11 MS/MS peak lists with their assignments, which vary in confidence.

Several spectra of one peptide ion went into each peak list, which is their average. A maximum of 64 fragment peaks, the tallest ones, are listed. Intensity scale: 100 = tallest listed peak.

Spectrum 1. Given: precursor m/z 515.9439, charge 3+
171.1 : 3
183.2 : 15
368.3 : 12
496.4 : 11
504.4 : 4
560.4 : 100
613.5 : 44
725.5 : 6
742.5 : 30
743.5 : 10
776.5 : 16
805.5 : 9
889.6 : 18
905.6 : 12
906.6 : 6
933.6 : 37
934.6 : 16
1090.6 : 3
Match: RFQAGPFEVEPIR (90%)
Theoretical neutral mass: 1544.8100 Da
Cleavages seen: 4 of 12
Ions assigned:
171.1 : 3 <none>
183.2 : 15 <none>
368.3 : 12 <y3-NH3>
496.4 : 11 <y4-H2O>
504.4 : 4 <none>
560.4 : 100 <b5>
613.5 : 44 <y5>
725.5 : 6 <y6-NH3>
742.5 : 30 <y6>
743.5 : 10 <y6 iso1>
776.5 : 16 <a7>
805.5 : 9 <none>
889.6 : 18 <y7>
905.6 : 12 <a8>
906.6 : 6 <none>
933.6 : 37 <b8>
934.6 : 16 <b8 iso1>
1090.6 : 3 <none>

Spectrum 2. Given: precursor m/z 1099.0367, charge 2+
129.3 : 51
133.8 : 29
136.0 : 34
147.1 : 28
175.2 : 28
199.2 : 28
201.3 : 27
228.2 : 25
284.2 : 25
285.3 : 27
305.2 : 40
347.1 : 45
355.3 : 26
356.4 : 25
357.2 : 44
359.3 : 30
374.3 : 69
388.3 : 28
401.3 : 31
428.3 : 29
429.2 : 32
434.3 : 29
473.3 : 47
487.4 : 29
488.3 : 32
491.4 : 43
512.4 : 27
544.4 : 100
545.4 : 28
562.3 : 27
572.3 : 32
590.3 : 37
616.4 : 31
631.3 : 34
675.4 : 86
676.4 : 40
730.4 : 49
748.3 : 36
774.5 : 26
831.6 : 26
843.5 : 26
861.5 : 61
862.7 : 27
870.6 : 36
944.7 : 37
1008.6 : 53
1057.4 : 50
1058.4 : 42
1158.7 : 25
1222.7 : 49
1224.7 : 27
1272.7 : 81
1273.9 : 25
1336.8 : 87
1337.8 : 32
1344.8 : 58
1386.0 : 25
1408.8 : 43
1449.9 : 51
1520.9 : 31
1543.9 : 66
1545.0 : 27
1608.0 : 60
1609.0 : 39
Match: SGC(+57.02)EGVSAINTIM(+15.99)SVMGINLK (99%)
Theoretical neutral mass: 2196.0589 Da
Cleavages seen: 16 of 20
Ions assigned:
129.3 : 51 <none>
133.8 : 29 <none>
136.0 : 34 <none>
147.1 : 28 <y1>
175.2 : 28 <none>
199.2 : 28 <none>
201.3 : 27 <none>
228.2 : 25 <none>
284.2 : 25 <none>
285.3 : 27 <none>
305.2 : 40 <b3>
347.1 : 45 <none>
355.3 : 26 <none>
356.4 : 25 <none>
357.2 : 44 <none>
359.3 : 30 <none>
374.3 : 69 <y3>
388.3 : 28 <none>
401.3 : 31 <none>
428.3 : 29 <none>
429.2 : 32 <none>
434.3 : 29 <b4>
473.3 : 47 <b5-H2O>
487.4 : 29 <y4>
488.3 : 32 <none>
491.4 : 43 <b5>
512.4 : 27 <none>
544.4 : 100 <y5>
545.4 : 28 <y5 iso1>
562.3 : 27 <a6>
572.3 : 32 <b6-H2O>
590.3 : 37 <b6>
616.4 : 31 <none>
631.3 : 34 <none>
675.4 : 86 <y6>
676.4 : 40 <y6 iso1>
730.4 : 49 <b8-H2O>
748.3 : 36 <b8>
774.5 : 26 <y7>
831.6 : 26 <none>
843.5 : 26 <b9-H2O>
861.5 : 61 <y8>
862.7 : 27 <y8 iso1>
870.6 : 36 <none>
944.7 : 37 <none>
1008.6 : 53 <y9>
1057.4 : 50 <none>
1058.4 : 42 <none>
1158.7 : 25 <none>
1222.7 : 49 <y11>
1224.7 : 27 <none>
1272.7 : 81 <none>
1273.9 : 25 <none>
1336.8 : 87 <y12>
1337.8 : 32 <y12 iso1>
1344.8 : 58 <none>
1386.0 : 25 <none>
1408.8 : 43 <none>
1449.9 : 51 <y13>
1520.9 : 31 <y14>
1543.9 : 66 <none>
1545.0 : 27 <none>
1608.0 : 60 <y15>
1609.0 : 39 <y15 iso1>

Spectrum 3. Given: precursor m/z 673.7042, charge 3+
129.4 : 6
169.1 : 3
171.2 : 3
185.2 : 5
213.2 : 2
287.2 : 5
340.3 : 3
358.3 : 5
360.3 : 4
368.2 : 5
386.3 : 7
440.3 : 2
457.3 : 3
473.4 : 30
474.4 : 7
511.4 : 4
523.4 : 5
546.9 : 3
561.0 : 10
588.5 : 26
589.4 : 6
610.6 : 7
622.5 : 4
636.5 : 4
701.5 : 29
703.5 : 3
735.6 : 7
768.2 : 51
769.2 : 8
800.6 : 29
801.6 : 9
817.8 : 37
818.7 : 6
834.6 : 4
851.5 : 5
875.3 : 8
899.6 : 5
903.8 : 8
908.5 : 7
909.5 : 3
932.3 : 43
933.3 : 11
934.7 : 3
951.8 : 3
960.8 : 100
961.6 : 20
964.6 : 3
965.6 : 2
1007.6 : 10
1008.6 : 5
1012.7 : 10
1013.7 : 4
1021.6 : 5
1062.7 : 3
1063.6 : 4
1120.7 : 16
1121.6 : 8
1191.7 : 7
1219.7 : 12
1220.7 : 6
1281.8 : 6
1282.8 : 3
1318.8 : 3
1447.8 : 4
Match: VGGGDVPRPGDLVVIDLQGR (99%)
Theoretical neutral mass: 2018.0909 Da
Cleavages seen: 14 of 19
Ions assigned:
129.4 : 6 <none>
169.1 : 3 <none>
171.2 : 3 <none>
185.2 : 5 <none>
213.2 : 2 <none>
287.2 : 5 <none>
340.3 : 3 <none>
358.3 : 5 <a5>
360.3 : 4 <y3>
368.2 : 5 <b5-H2O>
386.3 : 7 <b5>
440.3 : 2 <none>
457.3 : 3 <a6>
473.4 : 30 <y4>
474.4 : 7 <y4 iso1>
511.4 : 4 <none>
523.4 : 5 <none>
546.9 : 3 <none>
561.0 : 10 <b12++>
588.5 : 26 <y5>
589.4 : 6 <y5 iso1>
610.6 : 7 <b13++>
622.5 : 4 <none>
636.5 : 4 <none>
701.5 : 29 <y6>
703.5 : 3 <none>
735.6 : 7 <none>
768.2 : 51 <y14++>
769.2 : 8 <none>
800.6 : 29 <y7>
801.6 : 9 <y7 iso1>
817.8 : 37 <y15++>
818.7 : 6 <none>
834.6 : 4 <none>
851.5 : 5 <none>
875.3 : 8 <y16++>
899.6 : 5 <y8>
903.8 : 8 <y17++>
908.5 : 7 <none>
909.5 : 3 <none>
932.3 : 43 <y18++>
933.3 : 11 <none>
934.7 : 3 <none>
951.8 : 3 <none>
960.8 : 100 <y19++>
961.6 : 20 <none>
964.6 : 3 <none>
965.6 : 2 <none>
1007.6 : 10 <b11>
1008.6 : 5 <b11 iso1>
1012.7 : 10 <y9>
1013.7 : 4 <y9 iso1>
1021.6 : 5 <none>
1062.7 : 3 <none>
1063.6 : 4 <none>
1120.7 : 16 <b12>
1121.6 : 8 <b12 iso1>
1191.7 : 7 <none>
1219.7 : 12 <b13>
1220.7 : 6 <b13 iso1>
1281.8 : 6 <y12>
1282.8 : 3 <y12 iso1>
1318.8 : 3 <b14>
1447.8 : 4 <none>

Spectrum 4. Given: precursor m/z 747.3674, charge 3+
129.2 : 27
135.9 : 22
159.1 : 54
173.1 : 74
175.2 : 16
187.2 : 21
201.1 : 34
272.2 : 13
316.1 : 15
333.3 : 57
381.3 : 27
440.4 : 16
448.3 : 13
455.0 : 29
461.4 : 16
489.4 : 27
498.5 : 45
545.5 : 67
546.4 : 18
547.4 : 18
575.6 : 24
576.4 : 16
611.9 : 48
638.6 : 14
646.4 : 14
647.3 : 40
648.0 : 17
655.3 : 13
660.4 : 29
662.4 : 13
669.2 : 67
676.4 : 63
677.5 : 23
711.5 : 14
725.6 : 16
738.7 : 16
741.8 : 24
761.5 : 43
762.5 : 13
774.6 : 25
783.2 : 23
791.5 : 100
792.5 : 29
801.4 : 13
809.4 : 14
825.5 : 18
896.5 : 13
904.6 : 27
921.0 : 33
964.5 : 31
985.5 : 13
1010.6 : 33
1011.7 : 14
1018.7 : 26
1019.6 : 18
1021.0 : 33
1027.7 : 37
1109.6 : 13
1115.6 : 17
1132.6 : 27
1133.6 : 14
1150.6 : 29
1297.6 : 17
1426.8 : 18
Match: SVPRPSHFSLNNIDMPDTGR (99%)
Theoretical neutral mass: 2239.0804 Da
Cleavages seen: 14 of 19
Ions assigned:
129.2 : 27 <none>
135.9 : 22 <none>
159.1 : 54 <a2>
173.1 : 74 <none>
175.2 : 16 <y1>
187.2 : 21 <b2>
201.1 : 34 <none>
272.2 : 13 <none>
316.1 : 15 <none>
333.3 : 57 <y3>
381.3 : 27 <b7++>
440.4 : 16 <b4>
448.3 : 13 <y4>
455.0 : 29 <b8++>
461.4 : 16 <none>
489.4 : 27 <none>
498.5 : 45 <b9++>
545.5 : 67 <y5>
546.4 : 18 <y5 iso1>
547.4 : 18 <none>
575.6 : 24 <none>
576.4 : 16 <none>
611.9 : 48 <b11++>
638.6 : 14 <none>
646.4 : 14 <none>
647.3 : 40 <none>
648.0 : 17 <none>
655.3 : 13 <none>
660.4 : 29 <none>
662.4 : 13 <none>
669.2 : 67 <b12++>
676.4 : 63 <y6>
677.5 : 23 <y6 iso1>
711.5 : 14 <none>
725.6 : 16 <b13++>
738.7 : 16 <none>
741.8 : 24 <precursor-H2O+++>
761.5 : 43 <b7>
762.5 : 13 <b7 iso1>
774.6 : 25 <none>
783.2 : 23 <b14++>
791.5 : 100 <y7>
792.5 : 29 <y7 iso1>
801.4 : 13 <none>
809.4 : 14 <none>
825.5 : 18 <none>
896.5 : 13 <none>
904.6 : 27 <y8>
921.0 : 33 <none>
964.5 : 31 <none>
985.5 : 13 <none>
1010.6 : 33 <none>
1011.7 : 14 <none>
1018.7 : 26 <y9 or y18-H2O++>
1019.6 : 18 <none>
1021.0 : 33 <none>
1027.7 : 37 <y18++>
1109.6 : 13 <none>
1115.6 : 17 <y10-NH3>
1132.6 : 27 <y10>
1133.6 : 14 <y10 iso1>
1150.6 : 29 <none>
1297.6 : 17 <none>
1426.8 : 18 <none>

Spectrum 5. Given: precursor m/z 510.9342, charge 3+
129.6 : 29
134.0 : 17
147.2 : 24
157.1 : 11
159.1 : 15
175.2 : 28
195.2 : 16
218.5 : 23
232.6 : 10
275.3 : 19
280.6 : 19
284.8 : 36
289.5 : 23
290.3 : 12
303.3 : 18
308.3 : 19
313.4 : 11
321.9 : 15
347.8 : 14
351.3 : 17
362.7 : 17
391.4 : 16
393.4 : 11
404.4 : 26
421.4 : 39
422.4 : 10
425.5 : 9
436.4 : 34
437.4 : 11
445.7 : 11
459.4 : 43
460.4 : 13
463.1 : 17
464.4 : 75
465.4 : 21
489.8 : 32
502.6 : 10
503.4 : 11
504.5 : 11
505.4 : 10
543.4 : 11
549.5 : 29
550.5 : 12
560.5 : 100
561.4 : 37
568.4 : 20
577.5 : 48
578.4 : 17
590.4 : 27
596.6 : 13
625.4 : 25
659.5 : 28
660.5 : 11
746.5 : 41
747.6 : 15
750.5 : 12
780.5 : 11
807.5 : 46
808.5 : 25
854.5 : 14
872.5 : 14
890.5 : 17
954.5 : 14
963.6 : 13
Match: unidentified

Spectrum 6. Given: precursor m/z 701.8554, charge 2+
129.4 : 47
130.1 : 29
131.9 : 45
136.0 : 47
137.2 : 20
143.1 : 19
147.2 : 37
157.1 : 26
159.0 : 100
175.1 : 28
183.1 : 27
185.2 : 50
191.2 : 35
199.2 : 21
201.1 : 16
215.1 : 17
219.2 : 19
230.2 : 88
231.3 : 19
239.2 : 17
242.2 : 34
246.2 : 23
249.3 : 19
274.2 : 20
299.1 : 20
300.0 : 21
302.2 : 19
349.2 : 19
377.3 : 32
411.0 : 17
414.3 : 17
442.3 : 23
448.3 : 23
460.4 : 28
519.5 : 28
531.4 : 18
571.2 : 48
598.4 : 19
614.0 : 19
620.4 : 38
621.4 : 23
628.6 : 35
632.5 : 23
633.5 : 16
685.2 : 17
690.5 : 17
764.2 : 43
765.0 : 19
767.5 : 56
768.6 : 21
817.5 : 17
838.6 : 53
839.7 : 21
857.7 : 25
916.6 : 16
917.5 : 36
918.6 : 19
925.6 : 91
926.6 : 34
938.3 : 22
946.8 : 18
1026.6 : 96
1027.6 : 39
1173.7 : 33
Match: SAAFTSAFTAAMVK (99%)
Theoretical neutral mass: 1401.6962 Da
Cleavages seen: 11 of 13
Ions assigned:
129.4 : 47 <none>
130.1 : 29 <y1-NH3>
131.9 : 45 <none>
136.0 : 47 <none>
137.2 : 20 <none>
143.1 : 19 <none>
147.2 : 37 <y1>
157.1 : 26 <none>
159.0 : 100 <b2>
175.1 : 28 <none>
183.1 : 27 <none>
185.2 : 50 <none>
191.2 : 35 <none>
199.2 : 21 <none>
201.1 : 16 <none>
215.1 : 17 <none>
219.2 : 19 <none>
230.2 : 88 <b3>
231.3 : 19 <none>
239.2 : 17 <none>
242.2 : 34 <none>
246.2 : 23 <y2>
249.3 : 19 <none>
274.2 : 20 <none>
299.1 : 20 <none>
300.0 : 21 <none>
302.2 : 19 <none>
349.2 : 19 <a4>
377.3 : 32 <y3 or b4>
411.0 : 17 <none>
414.3 : 17 <none>
442.3 : 23 <none>
448.3 : 23 <y4>
460.4 : 28 <b5-H2O>
519.5 : 28 <y5>
531.4 : 18 <none>
571.2 : 48 <none>
598.4 : 19 <none>
614.0 : 19 <none>
620.4 : 38 <y6>
621.4 : 23 <none>
628.6 : 35 <none>
632.5 : 23 <none>
633.5 : 16 <none>
685.2 : 17 <none>
690.5 : 17 <none>
764.2 : 43 <none>
765.0 : 19 <none>
767.5 : 56 <y7>
768.6 : 21 <y7 iso1>
817.5 : 17 <none>
838.6 : 53 <y8>
839.7 : 21 <y8 iso1>
857.7 : 25 <none>
916.6 : 16 <none>
917.5 : 36 <none>
918.6 : 19 <none>
925.6 : 91 <y9>
926.6 : 34 <y9 iso1>
938.3 : 22 <none>
946.8 : 18 <none>
1026.6 : 96 <y10>
1027.6 : 39 <y10 iso1>
1173.7 : 33 <y11>

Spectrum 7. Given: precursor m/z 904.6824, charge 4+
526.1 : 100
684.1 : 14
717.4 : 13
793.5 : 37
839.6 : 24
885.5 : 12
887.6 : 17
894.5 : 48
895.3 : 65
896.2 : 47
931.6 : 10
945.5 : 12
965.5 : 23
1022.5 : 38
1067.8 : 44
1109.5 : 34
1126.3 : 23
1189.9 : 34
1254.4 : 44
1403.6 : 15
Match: RRPIEEVAVVVNPSELSEEDEESGATEAGGC(+57.02)TAK (90%)
Theoretical neutral mass: 3614.7006 Da
Cleavages seen: 9 of 33
Ions assigned:
526.1 : 100 <b9++>
684.1 : 14 <none>
717.4 : 13 <none>
793.5 : 37 <y8>
839.6 : 24 <none>
885.5 : 12 <none>
887.6 : 17 <none>
894.5 : 48 <y9>
895.3 : 65 <b16++>
896.2 : 47 <none>
931.6 : 10 <none>
945.5 : 12 <none>
965.5 : 23 <y10>
1022.5 : 38 <y11>
1067.8 : 44 <b19++>
1109.5 : 34 <y12>
1126.3 : 23 <none>
1189.9 : 34 <b21++>
1254.4 : 44 <b22++>
1403.6 : 15 <b26-H2O++ or b26-NH3++>

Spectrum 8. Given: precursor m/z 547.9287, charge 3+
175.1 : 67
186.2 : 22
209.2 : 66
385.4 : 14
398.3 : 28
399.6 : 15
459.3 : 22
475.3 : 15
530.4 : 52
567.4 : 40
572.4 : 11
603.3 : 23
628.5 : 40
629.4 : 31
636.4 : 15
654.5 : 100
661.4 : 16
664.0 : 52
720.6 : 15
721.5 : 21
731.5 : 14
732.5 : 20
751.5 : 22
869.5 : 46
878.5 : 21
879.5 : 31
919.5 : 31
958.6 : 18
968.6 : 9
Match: SDLASSNVVDSGPEHK (90%)
Theoretical neutral mass: 1640.7642 Da
Cleavages seen: 6 of 15
Ions assigned:
175.1 : 67 <a2>
186.2 : 22 <none>
209.2 : 66 <none>
385.4 : 14 <y7++>
398.3 : 28 <none>
399.6 : 15 <none>
459.3 : 22 <none>
475.3 : 15 <none>
530.4 : 52 <none>
567.4 : 40 <y5>
572.4 : 11 <none>
603.3 : 23 <none>
628.5 : 40 <y12++>
629.4 : 31 <none>
636.4 : 15 <y6-H2O>
654.5 : 100 <y6>
661.4 : 16 <none>
664.0 : 52 <y13++>
720.6 : 15 <y14++>
721.5 : 21 <none>
731.5 : 14 <none>
732.5 : 20 <none>
751.5 : 22 <y7-H2O>
869.5 : 46 <none>
878.5 : 21 <none>
879.5 : 31 <none>
919.5 : 31 <none>
958.6 : 18 <none>
968.6 : 9 <none>

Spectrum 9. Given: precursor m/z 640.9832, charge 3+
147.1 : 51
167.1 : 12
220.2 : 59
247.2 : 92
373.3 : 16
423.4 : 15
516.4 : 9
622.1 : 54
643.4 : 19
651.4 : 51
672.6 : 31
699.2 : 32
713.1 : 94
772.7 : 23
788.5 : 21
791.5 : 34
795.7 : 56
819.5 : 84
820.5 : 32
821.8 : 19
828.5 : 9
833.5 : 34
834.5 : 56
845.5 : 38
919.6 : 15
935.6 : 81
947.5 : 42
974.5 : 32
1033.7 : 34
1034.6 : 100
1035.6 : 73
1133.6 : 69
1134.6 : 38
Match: SREFLWQEGHTAFANK (99%)
Theoretical neutral mass: 1919.9278 Da
Cleavages seen: 8 of 15
Ions assigned:
147.1 : 51 <y1>
167.1 : 12 <y3++>
220.2 : 59 <none>
247.2 : 92 <none>
373.3 : 16 <b3>
423.4 : 15 <y8++>
516.4 : 9 <none>
622.1 : 54 <none>
643.4 : 19 <none>
651.4 : 51 <y6>
672.6 : 31 <none>
699.2 : 32 <none>
713.1 : 94 <b12-H2O++>
772.7 : 23 <none>
788.5 : 21 <y7>
791.5 : 34 <none>
795.7 : 56 <b13++>
819.5 : 84 <b6>
820.5 : 32 <b6 iso1>
821.8 : 19 <none>
828.5 : 9 <y8-NH3>
833.5 : 34 <none>
834.5 : 56 <none>
845.5 : 38 <y8>
919.6 : 15 <a7>
935.6 : 81 <none>
947.5 : 42 <b7>
974.5 : 32 <y9>
1033.7 : 34 <none>
1034.6 : 100 <none>
1035.6 : 73 <none>
1133.6 : 69 <b9>
1134.6 : 38 <b9 iso1>

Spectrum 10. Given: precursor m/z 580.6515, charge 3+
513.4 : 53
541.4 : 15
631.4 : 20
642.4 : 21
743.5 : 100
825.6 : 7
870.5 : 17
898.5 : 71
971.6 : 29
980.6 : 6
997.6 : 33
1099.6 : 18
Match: RENIQQEVINVLER (90%)
Theoretical neutral mass: 1738.9326 Da
Cleavages seen: 5 of 13
Ions assigned:
513.4 : 53 <b4>
541.4 : 15 <y9-H2O++>
631.4 : 20 <none>
642.4 : 21 <none>
743.5 : 100 <y6>
825.6 : 7 <y7-NH3>
870.5 : 17 <a7>
898.5 : 71 <b7>
971.6 : 29 <y8>
980.6 : 6 <b8-NH3>
997.6 : 33 <b8>
1099.6 : 18 <y9>

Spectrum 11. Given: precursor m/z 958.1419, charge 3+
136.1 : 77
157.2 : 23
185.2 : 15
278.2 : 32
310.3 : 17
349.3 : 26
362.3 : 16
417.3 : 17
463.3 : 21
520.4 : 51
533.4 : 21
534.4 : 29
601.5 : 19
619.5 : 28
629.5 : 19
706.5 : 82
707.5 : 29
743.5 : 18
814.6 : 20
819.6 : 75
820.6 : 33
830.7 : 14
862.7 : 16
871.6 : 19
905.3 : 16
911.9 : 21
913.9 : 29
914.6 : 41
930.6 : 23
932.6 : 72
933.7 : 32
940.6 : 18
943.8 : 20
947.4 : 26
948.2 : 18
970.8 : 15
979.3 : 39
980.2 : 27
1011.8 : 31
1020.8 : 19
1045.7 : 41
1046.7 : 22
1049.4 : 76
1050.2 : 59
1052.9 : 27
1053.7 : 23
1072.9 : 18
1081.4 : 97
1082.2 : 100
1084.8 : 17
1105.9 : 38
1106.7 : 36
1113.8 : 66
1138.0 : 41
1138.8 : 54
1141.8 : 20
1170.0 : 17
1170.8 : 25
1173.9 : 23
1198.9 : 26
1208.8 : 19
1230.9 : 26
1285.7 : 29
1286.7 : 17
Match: RNPNFNAGSPTEYTN(+0.98)YLIISVGTGSAK (98%)
Theoretical neutral mass: 2871.4039 Da
Cleavages seen: 14 of 26
Ions assigned:
136.1 : 77 <imm(Y)>
157.2 : 23 <none>
185.2 : 15 <none>
278.2 : 32 <none>
310.3 : 17 <y7++>
349.3 : 26 <none>
362.3 : 16 <y4>
417.3 : 17 <none>
463.3 : 21 <y5>
520.4 : 51 <y6>
533.4 : 21 <none>
534.4 : 29 <none>
601.5 : 19 <y7-H2O or a5>
619.5 : 28 <y7>
629.5 : 19 <b5>
706.5 : 82 <y8>
707.5 : 29 <y8 iso1>
743.5 : 18 <b6>
814.6 : 20 <b7>
819.6 : 75 <y9>
820.6 : 33 <y9 iso1>
830.7 : 14 <none>
862.7 : 16 <none>
871.6 : 19 <b8>
905.3 : 16 <none>
911.9 : 21 <none>
913.9 : 29 <none>
914.6 : 41 <b16++>
930.6 : 23 <a9>
932.6 : 72 <y10>
933.7 : 32 <y10 iso1>
940.6 : 18 <b9-H2O>
943.8 : 20 <none>
947.4 : 26 <none>
948.2 : 18 <none>
970.8 : 15 <none>
979.3 : 39 <none>
980.2 : 27 <none>
1011.8 : 31 <none>
1020.8 : 19 <none>
1045.7 : 41 <y11>
1046.7 : 22 <y11 iso1>
1049.4 : 76 <none>
1050.2 : 59 <none>
1052.9 : 27 <none>
1053.7 : 23 <none>
1072.9 : 18 <none>
1081.4 : 97 <none>
1082.2 : 100 <none>
1084.8 : 17 <none>
1105.9 : 38 <none>
1106.7 : 36 <none>
1113.8 : 66 <none>
1138.0 : 41 <none>
1138.8 : 54 <none>
1141.8 : 20 <none>
1170.0 : 17 <none>
1170.8 : 25 <none>
1173.9 : 23 <none>
1198.9 : 26 <none>
1208.8 : 19 <y12>
1230.9 : 26 <none>
1285.7 : 29 <b12>
1286.7 : 17 <b12 iso1>

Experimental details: Sample origin: Zea mays. Acquired with HCD fragmentation. Fragment masses are of low resolution, good to about 0.5 m/z.